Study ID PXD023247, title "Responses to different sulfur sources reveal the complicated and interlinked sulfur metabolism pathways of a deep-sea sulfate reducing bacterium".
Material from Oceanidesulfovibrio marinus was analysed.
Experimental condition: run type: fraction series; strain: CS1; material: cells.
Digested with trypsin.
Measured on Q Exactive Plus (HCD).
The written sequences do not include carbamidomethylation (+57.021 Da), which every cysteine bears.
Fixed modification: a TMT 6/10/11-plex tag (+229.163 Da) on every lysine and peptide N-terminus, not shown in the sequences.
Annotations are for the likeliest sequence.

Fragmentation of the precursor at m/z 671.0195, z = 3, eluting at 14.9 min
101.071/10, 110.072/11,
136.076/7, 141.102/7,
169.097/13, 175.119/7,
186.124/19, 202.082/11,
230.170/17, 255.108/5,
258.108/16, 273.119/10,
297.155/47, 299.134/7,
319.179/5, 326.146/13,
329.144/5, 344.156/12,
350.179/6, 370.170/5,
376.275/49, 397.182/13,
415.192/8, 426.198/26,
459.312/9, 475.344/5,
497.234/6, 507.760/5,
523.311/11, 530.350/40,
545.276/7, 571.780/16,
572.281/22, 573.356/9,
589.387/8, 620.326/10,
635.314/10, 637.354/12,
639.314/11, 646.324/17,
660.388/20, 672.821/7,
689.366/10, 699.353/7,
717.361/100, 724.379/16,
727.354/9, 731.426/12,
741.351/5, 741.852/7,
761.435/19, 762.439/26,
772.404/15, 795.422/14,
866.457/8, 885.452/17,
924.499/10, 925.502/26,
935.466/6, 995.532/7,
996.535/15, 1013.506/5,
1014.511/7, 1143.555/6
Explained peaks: y1 (376.275), y3 (530.350), y9^2 (620.326), b5 (772.404), b6 (935.466), b10^2 (672.821), b11^2 (741.351), imm Q (101.071), imm H (110.072), imm Y (136.076), cleaved tag (230.170), b11^2+i (741.852)
Candidates:
* QDALDYHSQGHPGK - 90%
PTMs: only the fixed ones; Elemental formula: C82[13C]8H137N23[15N]2O27; Monoisotopic mass: 2010.0325 Da; Explained intensity: 20%; Cleavages seen: 5 of 13; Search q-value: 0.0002; Residues the ladder does not order: Q1-D5, H7-G10, P12-G13
Probably co-isolated: GEETAPAQEAASNM[Oxidation]K (3+, m/z 670.01): y2 (523.311), b3 (545.276), y3 (637.354), b4 (646.324), b5 (717.361), y5 (795.422), y6 (866.457), b7 (885.452), b8 (1013.506)